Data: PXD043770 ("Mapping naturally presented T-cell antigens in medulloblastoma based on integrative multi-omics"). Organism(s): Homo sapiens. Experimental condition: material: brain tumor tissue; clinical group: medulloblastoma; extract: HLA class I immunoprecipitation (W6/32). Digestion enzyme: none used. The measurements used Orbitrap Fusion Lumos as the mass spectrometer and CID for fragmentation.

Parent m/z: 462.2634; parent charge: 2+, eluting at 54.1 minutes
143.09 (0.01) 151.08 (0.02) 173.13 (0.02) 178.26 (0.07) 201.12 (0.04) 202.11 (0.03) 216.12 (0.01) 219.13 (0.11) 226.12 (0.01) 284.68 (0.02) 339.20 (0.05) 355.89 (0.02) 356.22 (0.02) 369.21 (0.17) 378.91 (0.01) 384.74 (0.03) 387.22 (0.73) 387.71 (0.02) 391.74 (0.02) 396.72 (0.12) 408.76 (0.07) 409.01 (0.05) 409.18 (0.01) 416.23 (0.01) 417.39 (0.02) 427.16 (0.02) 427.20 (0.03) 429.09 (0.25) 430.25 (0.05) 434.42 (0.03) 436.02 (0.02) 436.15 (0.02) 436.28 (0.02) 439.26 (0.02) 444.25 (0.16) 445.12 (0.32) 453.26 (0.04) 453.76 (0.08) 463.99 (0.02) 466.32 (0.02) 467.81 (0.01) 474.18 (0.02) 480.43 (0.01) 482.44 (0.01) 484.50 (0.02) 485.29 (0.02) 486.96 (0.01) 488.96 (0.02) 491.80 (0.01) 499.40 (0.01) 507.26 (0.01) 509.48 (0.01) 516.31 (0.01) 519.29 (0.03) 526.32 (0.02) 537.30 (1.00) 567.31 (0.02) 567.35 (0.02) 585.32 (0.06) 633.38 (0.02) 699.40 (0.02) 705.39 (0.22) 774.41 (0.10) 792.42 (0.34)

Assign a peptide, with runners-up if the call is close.
IPQPTPASL
Confidence: secure
Could also be: none

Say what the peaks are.
537.30 b5 | 387.22 y4 | 792.42 b8 | 705.39 b7 | 369.21 y4-H2O | 219.13 y2 | 774.41 b8-H2O | 585.32 y6 | 339.20 b3 | 201.12 y2-H2O | 453.26 p-H2O 2+ | 519.29 b5-H2O | 567.31 y6-H2O | 226.12 int. PQ

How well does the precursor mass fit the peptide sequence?
The calculated m/z is 462.2635, so the error is -0.1 ppm.